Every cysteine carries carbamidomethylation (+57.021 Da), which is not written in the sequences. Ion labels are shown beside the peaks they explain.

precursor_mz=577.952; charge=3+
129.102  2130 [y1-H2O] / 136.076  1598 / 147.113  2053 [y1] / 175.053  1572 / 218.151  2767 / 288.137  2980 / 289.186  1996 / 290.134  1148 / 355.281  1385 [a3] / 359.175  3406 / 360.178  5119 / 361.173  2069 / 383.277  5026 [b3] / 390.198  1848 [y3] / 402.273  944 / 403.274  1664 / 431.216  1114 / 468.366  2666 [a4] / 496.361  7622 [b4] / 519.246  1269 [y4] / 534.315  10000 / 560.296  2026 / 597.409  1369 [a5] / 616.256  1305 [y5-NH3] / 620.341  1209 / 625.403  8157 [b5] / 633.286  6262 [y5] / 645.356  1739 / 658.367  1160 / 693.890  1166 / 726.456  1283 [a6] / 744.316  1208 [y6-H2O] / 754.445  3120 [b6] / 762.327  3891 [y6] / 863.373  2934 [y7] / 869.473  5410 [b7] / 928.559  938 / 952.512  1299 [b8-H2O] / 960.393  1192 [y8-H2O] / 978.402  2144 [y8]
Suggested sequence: RLIIEEDTENENEK 0.99
Modifications: none | Calculated mass: 1730.8323 Da | Intensity explained: 59% | Bond coverage: 10 of 13 | Organism: Homo sapiens | Order taken from the database: R1-I3, N12-E13

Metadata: Material from Homo sapiens was analysed. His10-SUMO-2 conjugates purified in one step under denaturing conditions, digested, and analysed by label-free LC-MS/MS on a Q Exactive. Sample conditions: strain: U2OS; treatment: hydroxyurea; time: 24 h; extract: His10-SUMO-2 conjugate purification (denaturing). Peptides were produced with trypsin as the protease. Fragmentation by HCD.